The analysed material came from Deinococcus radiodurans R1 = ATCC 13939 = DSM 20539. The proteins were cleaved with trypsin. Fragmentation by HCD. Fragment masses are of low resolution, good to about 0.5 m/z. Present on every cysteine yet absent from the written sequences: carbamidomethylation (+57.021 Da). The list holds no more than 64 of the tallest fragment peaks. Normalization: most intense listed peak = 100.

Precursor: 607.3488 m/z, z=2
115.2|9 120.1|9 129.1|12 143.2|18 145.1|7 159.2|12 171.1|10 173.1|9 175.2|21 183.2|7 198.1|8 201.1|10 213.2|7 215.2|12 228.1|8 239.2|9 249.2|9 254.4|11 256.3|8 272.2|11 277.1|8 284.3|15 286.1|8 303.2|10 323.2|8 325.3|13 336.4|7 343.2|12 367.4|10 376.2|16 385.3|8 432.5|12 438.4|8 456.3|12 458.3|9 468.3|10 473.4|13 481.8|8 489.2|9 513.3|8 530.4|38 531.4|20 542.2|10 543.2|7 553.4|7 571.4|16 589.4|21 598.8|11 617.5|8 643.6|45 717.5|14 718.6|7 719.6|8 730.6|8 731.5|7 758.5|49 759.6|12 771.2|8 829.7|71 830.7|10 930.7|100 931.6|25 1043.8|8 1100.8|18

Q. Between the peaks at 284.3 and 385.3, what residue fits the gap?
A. Subtraction gives 101.0, which matches the residue mass of threonine (T) (101.0).

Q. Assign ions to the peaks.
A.
- a2, 143.2
- b2, 171.1
- y1, 175.2
- a3, 256.3
- b3, 284.3
- y2-NH3, 286.1
- y2, 303.2
- b4-H2O, 367.4
- b4, 385.3
- b5-H2O, 438.4
- b5 or y4-NH3, 456.3
- y4, 473.4
- y5-NH3 or y10-H2O^2, 513.3
- y5, 530.4
- b6-H2O, 553.4
- b6, 571.4
- y6, 643.6
- y7, 758.5
- y7 13C, 759.6
- y8, 829.7
- y8 13C, 830.7
- y9, 930.7
- y9 13C, 931.6
- y10, 1043.8
- y11, 1100.8

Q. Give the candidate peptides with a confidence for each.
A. LGITADLGGLQR [0.99]

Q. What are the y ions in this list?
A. y1, y2, y4, y5, y6, y7, y8, y9, y10 and y11.

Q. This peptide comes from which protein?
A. Enoyl-CoA hydratase, putative (DR_0114, Q9RY37), residues 146 to 157.

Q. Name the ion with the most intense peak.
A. The m/z 930.7 peak is y9, meaning the last 9 residues (TADLGGLQR), charge 1+.

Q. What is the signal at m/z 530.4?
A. Peak at m/z 530.4, assigned y5: the last 5 residues (GGLQR), charge 1+.